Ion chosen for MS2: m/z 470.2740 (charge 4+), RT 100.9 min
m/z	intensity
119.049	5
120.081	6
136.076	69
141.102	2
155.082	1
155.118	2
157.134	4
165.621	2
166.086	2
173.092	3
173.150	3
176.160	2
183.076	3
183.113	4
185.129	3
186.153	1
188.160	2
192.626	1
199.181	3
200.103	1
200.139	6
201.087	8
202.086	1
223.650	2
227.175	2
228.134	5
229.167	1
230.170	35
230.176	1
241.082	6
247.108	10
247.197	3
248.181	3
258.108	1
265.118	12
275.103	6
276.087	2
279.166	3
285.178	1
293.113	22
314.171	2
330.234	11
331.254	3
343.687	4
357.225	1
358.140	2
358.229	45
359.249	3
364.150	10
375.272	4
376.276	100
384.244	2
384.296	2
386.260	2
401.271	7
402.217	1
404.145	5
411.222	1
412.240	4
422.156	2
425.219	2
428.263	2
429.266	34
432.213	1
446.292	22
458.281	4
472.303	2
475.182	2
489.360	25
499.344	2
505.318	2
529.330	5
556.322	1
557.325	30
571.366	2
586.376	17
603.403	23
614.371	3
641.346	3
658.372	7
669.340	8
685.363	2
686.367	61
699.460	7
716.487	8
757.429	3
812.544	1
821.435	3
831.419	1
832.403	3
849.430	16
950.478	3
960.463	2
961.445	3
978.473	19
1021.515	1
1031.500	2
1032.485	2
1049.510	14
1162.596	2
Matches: {"[+229.1629]-QAQEYEALLNIK[+229.1629]": 0.99}
Mods: a TMT 6/10/11-plex tag on the N-terminus and a TMT 6/10/11-plex tag on K12
Chemical formula: C79[13C]8H142N18[15N]2O25
Precursor error: +0.3 ppm
Backbone bonds with an ion: 11 of 11
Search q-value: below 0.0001
From protein: Keratin, type I cytoskeletal 18 (KRT18, P05783)
Protein positions: 359-370
Organism: Homo sapiens
What each peak is: y1 +K[+229.1629] 376.276; y2 +I 489.360; y3 +N 603.403; y4 +L 716.487; b1 +[+229.1629]-Q 358.229; b2 +A 429.266; b3 +Q 557.325; b4 +E 686.367; b5 +Y 849.430; b6 +E 978.473; b7 +A 1049.510; b8 +L 1162.596; y1-NH3 359.249; y3-NH3 586.376; y4-NH3 699.460; y5-NH3 812.544; b2-NH3 412.240; b4-NH3 669.340; b5-H2O 831.419; b5-NH3 832.403; b6-H2O 960.463; b6-NH3 961.445; b7-H2O 1031.500; b7-NH3 1032.485; a1 330.234; a2 401.271; a3 529.330; a4 658.372; a5 821.435; a6 950.478; a7 1021.515; int(AL-CO) 157.134; int(EA-CO) 173.092; int(EA-H2O) 183.076; int(AL) 185.129; int(LL-CO) 199.181; int(AQ) 200.103; int(LN-CO) 200.139; int(EA) 201.087; int(LL) 227.175; int(LN) 228.134; int(QE) 258.108; int(EY-CO) 265.118; int(EY-H2O) 275.103; int(EY) 293.113; int(EAL) 314.171; int(YEA) 364.150; int(EYE-H2O) 404.145; int(EYE) 422.156; imm Y 136.076; whole tag 230.170

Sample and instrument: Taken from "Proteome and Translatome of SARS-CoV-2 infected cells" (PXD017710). Sample: Homo sapiens. Sample details: run type: fraction series; material: cells; fraction: 4. Cleaved with trypsin. Spectra from Q Exactive HF, fragmentation method HCD.